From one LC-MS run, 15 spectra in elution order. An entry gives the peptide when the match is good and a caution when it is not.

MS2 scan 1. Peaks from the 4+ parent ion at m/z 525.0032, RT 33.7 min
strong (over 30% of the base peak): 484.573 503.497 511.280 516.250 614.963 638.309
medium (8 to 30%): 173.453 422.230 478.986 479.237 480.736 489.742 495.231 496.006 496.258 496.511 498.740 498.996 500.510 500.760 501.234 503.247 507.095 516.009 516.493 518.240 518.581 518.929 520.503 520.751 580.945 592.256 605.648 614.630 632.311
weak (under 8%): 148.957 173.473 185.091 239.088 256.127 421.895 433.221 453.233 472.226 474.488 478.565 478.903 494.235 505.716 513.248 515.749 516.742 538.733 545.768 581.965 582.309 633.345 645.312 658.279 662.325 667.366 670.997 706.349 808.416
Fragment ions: -
Likeliest peptide: unknown

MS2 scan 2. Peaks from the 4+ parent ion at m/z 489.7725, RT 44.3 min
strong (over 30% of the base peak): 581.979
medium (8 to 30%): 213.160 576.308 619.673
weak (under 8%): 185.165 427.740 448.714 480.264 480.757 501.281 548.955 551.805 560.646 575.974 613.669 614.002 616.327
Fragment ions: y8++ at 501.281, y9++ at 551.805, y10++ at 616.327, y13+++ at 548.955, y14+++ at 581.979, y15+++ at 619.673, b2+ at 213.160, b7++ at 427.740, a2+ at 185.165
Likeliest peptide: VLVRQEETQRPVQM(+15.99)VK (confidence 90%)
Matched intensity: 84%; Protein's organism: Mus musculus

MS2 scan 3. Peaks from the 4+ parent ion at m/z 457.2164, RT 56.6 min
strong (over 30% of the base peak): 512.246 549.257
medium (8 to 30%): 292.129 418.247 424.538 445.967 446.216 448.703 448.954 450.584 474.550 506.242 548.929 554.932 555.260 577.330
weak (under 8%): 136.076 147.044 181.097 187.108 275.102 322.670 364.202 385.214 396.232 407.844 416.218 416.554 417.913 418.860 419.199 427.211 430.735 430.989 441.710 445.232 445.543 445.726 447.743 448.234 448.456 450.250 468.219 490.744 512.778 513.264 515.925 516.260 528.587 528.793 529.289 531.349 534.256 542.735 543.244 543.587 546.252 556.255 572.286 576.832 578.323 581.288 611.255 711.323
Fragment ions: y4+ at 468.219, y9++ at 542.735, y10+++ at 407.844, y11+++ at 445.543, y12++ at 711.323, y12+++ at 474.550, y13+++ at 512.246, y14+++ at 554.932, b2+ at 292.129, b10+++ at 424.538, b13+++ at 528.587, b2-NH3+ at 275.102, b7-H2O++ at 427.211, imm(Y) at 136.076
Likeliest peptide: YQLSIHEREDSPQSH (confidence 99%)
Matched intensity: 36%; Protein's organism: Mus musculus

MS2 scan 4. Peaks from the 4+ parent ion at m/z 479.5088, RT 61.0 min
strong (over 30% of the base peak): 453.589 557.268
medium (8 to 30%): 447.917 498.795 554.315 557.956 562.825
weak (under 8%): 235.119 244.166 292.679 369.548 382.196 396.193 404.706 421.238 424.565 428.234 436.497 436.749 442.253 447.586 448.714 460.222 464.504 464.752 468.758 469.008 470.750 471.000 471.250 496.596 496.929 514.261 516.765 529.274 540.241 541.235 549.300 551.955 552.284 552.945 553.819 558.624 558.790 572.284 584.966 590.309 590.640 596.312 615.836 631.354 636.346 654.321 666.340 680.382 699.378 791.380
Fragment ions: y2+ at 244.166, y5++ at 292.679, y6+ at 699.378, y8++ at 442.253, y9++ at 498.795, y10++ at 562.825, y11++ at 631.354, y11+++ at 421.238, y12+++ at 453.589, y15++++ at 436.497, b4+ at 557.268, b5+ at 654.321, b6+ at 791.380, b6++ at 396.193, b7++ at 460.222, b8++ at 516.765, b9++ at 552.284, b11++ at 666.340, b12+++ at 496.596, b14+++ at 557.956, b15+++ at 590.309, y10-H2O++ at 553.819, y10-NH3++ at 554.315, b4-NH3+ at 540.241, a4+ at 529.274, internal PH at 235.119, y15++++ isotope at 436.749, b12+++ isotope at 496.929, b15+++ isotope at 590.640
Likeliest peptide: (+43.01)-ERVEPHQLAIDRPSPK (confidence 75%)

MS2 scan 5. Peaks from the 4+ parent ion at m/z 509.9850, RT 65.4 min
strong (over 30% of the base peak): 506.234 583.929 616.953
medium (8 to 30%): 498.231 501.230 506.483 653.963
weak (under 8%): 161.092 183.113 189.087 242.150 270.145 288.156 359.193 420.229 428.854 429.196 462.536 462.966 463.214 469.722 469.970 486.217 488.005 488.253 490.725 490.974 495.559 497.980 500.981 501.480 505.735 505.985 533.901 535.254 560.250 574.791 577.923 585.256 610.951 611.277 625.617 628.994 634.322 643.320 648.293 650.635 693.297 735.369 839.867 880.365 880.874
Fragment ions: y3+ at 420.229, y4+ at 535.254, y5+ at 634.322, y6+ at 735.369, y9++ at 574.791, y10++ at 643.320, y13++ at 839.867, y13+++ at 560.250, y14+++ at 583.929, y15+++ at 616.953, y15++++ at 462.966, y16+++ at 650.635, b2+ at 189.087, b3+ at 288.156, b4+ at 359.193, b3-H2O+ at 270.145, b12-H2O++ at 693.297, b15-H2O++ at 880.365, a2+ at 161.092, precursor-NH3++++ at 505.735, y15++++ isotope at 463.214, b15-H2O++ isotope at 880.874
Likeliest peptide: STVAS(+27.99)M(+15.99)MHRQETVDC(+57.02)LK (confidence 50%) or STVAS(+27.99)MM(+15.99)HRQETVDC(+57.02)LK (confidence 40%)
Protein's organism: Mus musculus

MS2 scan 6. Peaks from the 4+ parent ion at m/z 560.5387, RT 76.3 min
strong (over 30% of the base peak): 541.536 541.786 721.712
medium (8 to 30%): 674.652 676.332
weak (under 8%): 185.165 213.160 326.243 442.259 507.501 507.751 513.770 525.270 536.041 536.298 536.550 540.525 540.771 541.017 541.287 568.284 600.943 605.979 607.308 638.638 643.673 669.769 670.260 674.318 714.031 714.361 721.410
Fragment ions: y9++ at 513.770, y15+++ at 600.943, y16+++ at 638.638, y17+++ at 676.332, y17++++ at 507.501, y18+++ at 714.031, b2+ at 213.160, b3+ at 326.243, b10++ at 607.308, a2+ at 185.165, precursor-H3PO4++++ at 536.041, y17++++ isotope at 507.751, y18+++ isotope at 714.361
Likeliest peptide: VLLLEANRHS(+79.97)PGPERDLSR (confidence 30%)

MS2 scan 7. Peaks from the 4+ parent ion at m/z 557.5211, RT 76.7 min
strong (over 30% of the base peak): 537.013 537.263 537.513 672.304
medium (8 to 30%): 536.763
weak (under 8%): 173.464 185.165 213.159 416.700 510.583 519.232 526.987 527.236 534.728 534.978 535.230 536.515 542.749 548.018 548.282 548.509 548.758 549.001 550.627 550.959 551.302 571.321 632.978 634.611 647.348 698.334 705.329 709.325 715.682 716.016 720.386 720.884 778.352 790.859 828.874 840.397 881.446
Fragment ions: y4+ at 548.282, y5+ at 647.348, y7+ at 881.446, y12++ at 698.334, y13++ at 778.352, y13+++ at 519.232, y14++ at 828.874, b5+ at 571.321, b7++ at 416.700, b13++ at 709.325, b14++ at 790.859, b15++ at 840.397
Likeliest peptide: SDRIVTC(+57.02)GADRN(+0.98)AYVWSQK (confidence 80%)

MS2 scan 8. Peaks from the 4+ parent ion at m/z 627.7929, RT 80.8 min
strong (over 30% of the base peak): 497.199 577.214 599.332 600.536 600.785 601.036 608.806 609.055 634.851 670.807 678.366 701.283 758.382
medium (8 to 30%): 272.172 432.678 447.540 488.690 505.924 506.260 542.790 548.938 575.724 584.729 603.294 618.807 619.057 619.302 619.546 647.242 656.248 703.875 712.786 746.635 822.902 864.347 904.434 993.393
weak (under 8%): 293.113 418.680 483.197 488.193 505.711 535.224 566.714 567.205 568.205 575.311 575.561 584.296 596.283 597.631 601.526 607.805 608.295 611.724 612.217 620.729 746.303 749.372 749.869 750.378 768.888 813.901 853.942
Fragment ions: y10++ at 542.790, y11++ at 599.332, y12++ at 634.851, y13++ at 678.366, y14++ at 758.382, y14+++ at 505.924, y15++ at 822.902, y15+++ at 548.938, y16++ at 904.434, y16+++ at 603.294, b6+ at 701.283, b7+ at 864.347, b7++ at 432.678, b8+ at 993.393, b8++ at 497.199, b9++ at 577.214, b10++ at 620.729, b11++ at 656.248, b12++ at 712.786, y14-H2O++ at 749.372, y14-NH3++ at 749.869, y15-H2O++ at 813.901, b8-H2O++ at 488.193, b8-NH3++ at 488.690, b9-H2O++ at 568.205, b10-H2O++ at 611.724, b10-NH3++ at 612.217, b11-H2O++ at 647.242, internal EY at 293.113, y14+++ isotope at 506.260, y14-NH3++ isotope at 750.378
Likeliest peptide: RDQS(+27.99)GEYEC(+57.02)SALNDVAAPDVRK (confidence 35%)

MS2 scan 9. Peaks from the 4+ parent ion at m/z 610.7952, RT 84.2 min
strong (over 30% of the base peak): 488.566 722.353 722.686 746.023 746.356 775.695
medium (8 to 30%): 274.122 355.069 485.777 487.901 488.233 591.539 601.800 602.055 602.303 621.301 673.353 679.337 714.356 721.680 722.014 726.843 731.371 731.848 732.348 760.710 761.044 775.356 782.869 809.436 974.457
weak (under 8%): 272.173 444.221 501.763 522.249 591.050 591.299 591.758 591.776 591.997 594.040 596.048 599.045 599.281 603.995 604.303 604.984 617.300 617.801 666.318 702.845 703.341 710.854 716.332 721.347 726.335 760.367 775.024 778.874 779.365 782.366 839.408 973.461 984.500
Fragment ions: -
Likeliest peptide: unassigned

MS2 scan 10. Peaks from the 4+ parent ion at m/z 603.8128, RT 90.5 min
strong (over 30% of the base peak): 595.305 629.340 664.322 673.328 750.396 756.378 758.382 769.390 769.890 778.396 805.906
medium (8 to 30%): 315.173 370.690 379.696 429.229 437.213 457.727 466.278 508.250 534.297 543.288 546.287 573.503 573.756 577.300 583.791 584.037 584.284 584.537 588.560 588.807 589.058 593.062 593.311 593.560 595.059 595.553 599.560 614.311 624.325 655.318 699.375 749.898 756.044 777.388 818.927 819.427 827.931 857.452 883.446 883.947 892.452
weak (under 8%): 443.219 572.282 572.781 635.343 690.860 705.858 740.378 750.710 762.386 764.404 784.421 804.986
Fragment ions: y3+ at 466.278, y4+ at 629.340, y4++ at 315.173, y5+ at 758.382, y5++ at 379.696, y6+ at 857.452, y6++ at 429.229, y8++ at 534.297, y10++ at 635.343, y11++ at 699.375, y12++ at 749.898, b4+ at 543.288, b6+ at 777.388, b7++ at 457.727, b8++ at 508.250, b9++ at 572.282, b11++ at 673.328, b13++ at 778.396, b14++ at 827.931, b15++ at 892.452, b15+++ at 595.305, b18+++ at 756.044, y5-H2O+ at 740.378, y5-H2O++ at 370.690, y11-NH3++ at 690.860, b11-H2O++ at 664.322, b13-H2O++ at 769.390, b13-NH3++ at 769.890, b14-H2O++ at 818.927, b15-H2O++ at 883.446, precursor-NH3++++ at 599.560, b9++ isotope at 572.781, y12++ isotope at 750.396, b14-H2O++ isotope at 819.427, b15-H2O++ isotope at 883.947
Likeliest peptide: (+43.01)-TRLEAYHTQTTPLVEYYRK (confidence 50%)

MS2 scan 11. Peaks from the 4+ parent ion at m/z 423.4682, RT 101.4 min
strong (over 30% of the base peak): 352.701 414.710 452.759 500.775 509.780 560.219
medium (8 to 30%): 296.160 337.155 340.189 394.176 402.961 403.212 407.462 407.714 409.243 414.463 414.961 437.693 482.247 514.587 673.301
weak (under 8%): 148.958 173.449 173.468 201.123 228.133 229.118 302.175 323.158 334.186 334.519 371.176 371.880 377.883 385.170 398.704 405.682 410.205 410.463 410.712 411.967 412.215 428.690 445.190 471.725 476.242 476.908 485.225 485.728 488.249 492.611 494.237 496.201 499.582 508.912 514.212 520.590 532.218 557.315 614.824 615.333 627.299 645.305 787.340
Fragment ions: y5++ at 296.160, y6++ at 352.701, y7++ at 409.243, y8++ at 452.759, y8+++ at 302.175, y9++ at 509.780, y9+++ at 340.189, y10+++ at 377.883, y13+++ at 488.249, b2+ at 229.118, b4+ at 445.190, b5+ at 560.219, b6+ at 673.301, b7+ at 787.340, y9-H2O++ at 500.775, y10-H2O++ at 557.315, y11-H2O++ at 614.824, a2+ at 201.123, a6+ at 645.305, internal LN at 228.133
Likeliest peptide: (+27.99)-LSTDDLNSLIAHAHR (confidence 45%) or LS(+27.99)TDDLNSLIAHAHR (confidence 35%) or LST(+27.99)DDLNSLIAHAHR (confidence 10%)
Protein's organism: Mus musculus

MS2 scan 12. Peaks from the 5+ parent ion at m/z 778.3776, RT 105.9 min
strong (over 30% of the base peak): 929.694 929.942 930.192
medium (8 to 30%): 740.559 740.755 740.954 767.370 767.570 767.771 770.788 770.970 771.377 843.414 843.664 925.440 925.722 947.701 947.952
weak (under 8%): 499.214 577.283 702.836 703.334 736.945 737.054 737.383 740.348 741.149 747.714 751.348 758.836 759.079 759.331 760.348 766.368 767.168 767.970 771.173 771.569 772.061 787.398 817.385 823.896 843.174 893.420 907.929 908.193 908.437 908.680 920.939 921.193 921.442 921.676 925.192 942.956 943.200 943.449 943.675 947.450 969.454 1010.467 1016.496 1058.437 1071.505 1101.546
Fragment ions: y5+ at 577.283, y7+ at 751.348, y10+ at 1010.467, y14++ at 702.836, y15++ at 760.348, y23+++ at 787.398, b8+ at 767.370, b6-H2O+ at 499.214, y14++ isotope at 703.334
Likeliest peptide: VASGSDLHLTDIDSDSNRGSIILDSGHLSTASSSDDLK at M+2 (confidence 55%)

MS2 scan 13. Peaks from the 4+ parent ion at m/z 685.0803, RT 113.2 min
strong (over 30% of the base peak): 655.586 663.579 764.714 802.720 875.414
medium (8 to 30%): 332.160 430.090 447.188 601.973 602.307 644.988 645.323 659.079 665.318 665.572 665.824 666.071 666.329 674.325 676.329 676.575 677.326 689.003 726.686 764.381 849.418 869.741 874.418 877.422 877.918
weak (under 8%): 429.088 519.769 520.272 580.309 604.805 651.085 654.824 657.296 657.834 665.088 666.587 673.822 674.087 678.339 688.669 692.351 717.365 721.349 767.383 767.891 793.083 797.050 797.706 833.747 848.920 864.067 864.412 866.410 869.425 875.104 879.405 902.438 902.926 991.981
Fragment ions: y4+ at 580.309, y5+ at 717.365, y9++ at 604.805, y12++ at 767.383, y14+++ at 601.973, y15+++ at 644.988, y16+++ at 688.669, y17+++ at 726.686, y18+++ at 764.381, y19+++ at 802.720, y20+++ at 875.414, b2+ at 332.160, b3+ at 447.188, b5+ at 674.325, b5-NH3+ at 657.296, y14+++ isotope at 602.307, y15+++ isotope at 645.323, y16+++ isotope at 689.003, y18+++ isotope at 764.714, y12++ isotope at 767.891
Likeliest peptide: IW(+31.99)DLNMENRPVETYQVHEYLR (confidence 90%)
Matched intensity: 45%; Protein's organism: Mus musculus

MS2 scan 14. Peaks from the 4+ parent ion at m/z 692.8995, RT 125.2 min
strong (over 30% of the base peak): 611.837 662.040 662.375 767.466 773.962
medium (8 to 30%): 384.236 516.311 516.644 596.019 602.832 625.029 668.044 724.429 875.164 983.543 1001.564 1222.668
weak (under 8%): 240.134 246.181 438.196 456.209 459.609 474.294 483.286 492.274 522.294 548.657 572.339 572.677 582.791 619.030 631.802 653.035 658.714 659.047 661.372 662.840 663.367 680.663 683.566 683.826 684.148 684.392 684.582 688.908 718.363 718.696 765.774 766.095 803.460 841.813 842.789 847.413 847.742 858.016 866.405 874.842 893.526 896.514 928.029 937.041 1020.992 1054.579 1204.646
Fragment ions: y2+ at 246.181, y4+ at 474.294, y7+ at 767.466, y7++ at 384.236, y8+ at 896.514, y9+ at 983.543, y9++ at 492.274, y10+ at 1054.579, y12+ at 1222.668, y12++ at 611.837, y13++ at 661.372, b10++ at 483.286, b14++ at 688.908, b14+++ at 459.609, b15++ at 724.429, b16++ at 773.962, b16+++ at 516.311, b17+++ at 548.657, b18++ at 858.016, b18+++ at 572.339, b19++ at 893.526, b19+++ at 596.019, b20++ at 937.041, b20+++ at 625.029, b21++ at 1001.564, b21+++ at 668.044, b24+++ at 765.774, b25+++ at 803.460, b26+++ at 841.813, y12-H2O++ at 602.832, b20-H2O++ at 928.029, internal PAA at 240.134, internal PAASE at 456.209, internal PPVLD at 522.294, b16+++ isotope at 516.644, b18+++ isotope at 572.677
Likeliest peptide: SRGVAGALRPLLQGAVPAASEPPVLDVK (confidence 90%)
Matched intensity: 75%; Protein's organism: Mus musculus

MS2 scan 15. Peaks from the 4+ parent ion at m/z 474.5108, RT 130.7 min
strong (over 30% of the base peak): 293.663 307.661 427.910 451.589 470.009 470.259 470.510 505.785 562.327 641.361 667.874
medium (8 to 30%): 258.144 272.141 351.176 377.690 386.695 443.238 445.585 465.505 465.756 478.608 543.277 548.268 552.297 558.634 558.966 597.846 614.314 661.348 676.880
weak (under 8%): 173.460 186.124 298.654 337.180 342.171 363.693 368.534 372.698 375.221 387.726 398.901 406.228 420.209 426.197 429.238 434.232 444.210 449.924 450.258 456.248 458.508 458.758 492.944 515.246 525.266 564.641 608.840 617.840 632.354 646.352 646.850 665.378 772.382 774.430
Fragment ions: y4+ at 420.209, y5+ at 548.268, y6+ at 661.348, y7+ at 774.430, y7++ at 387.726, y8++ at 456.248, y9++ at 505.785, y10++ at 562.327, y10+++ at 375.221, y11++ at 597.846, y11+++ at 398.901, y12++ at 641.361, y12+++ at 427.910, y13++ at 676.880, y13+++ at 451.589, b2+ at 186.124, b4+ at 444.210, b5+ at 543.277, b5++ at 272.141, b6+ at 614.314, b6++ at 307.661, b7++ at 351.176, b8+ at 772.382, b8++ at 386.695, b9++ at 443.238, b12++ at 617.840, b13+++ at 449.924, b16+++ at 564.641, y12-H2O++ at 632.354, y13-H2O++ at 667.874, b4-H2O+ at 426.197, b5-H2O+ at 525.266, b6-H2O++ at 298.654, b7-H2O++ at 342.171, b8-H2O++ at 377.690, b9-H2O++ at 434.232, b11-H2O++ at 552.297, b12-H2O++ at 608.840, b13-H2O++ at 665.378, precursor-H2O++++ at 470.009, precursor-NH3++++ at 470.259, internal KE at 258.144, b13+++ isotope at 450.258, precursor-NH3++++ isotope at 470.510
Likeliest peptide: GKEEVASALVHILQS(+27.99)TGK (confidence 55%) or GKEEVASALVHILQST(+27.99)GK (confidence 30%)
Protein's organism: Mus musculus

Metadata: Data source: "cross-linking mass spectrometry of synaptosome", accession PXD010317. Organism of origin: Mus musculus. Sample conditions: run type: fraction series; strain: C57BL/6; material: hippocampus; extract: synaptosome fraction; treatment: DSSO cross-linking; fraction: SCX fraction 18. Proteolysis was carried out with trypsin. Setup: LTQ Orbitrap Elite, CID.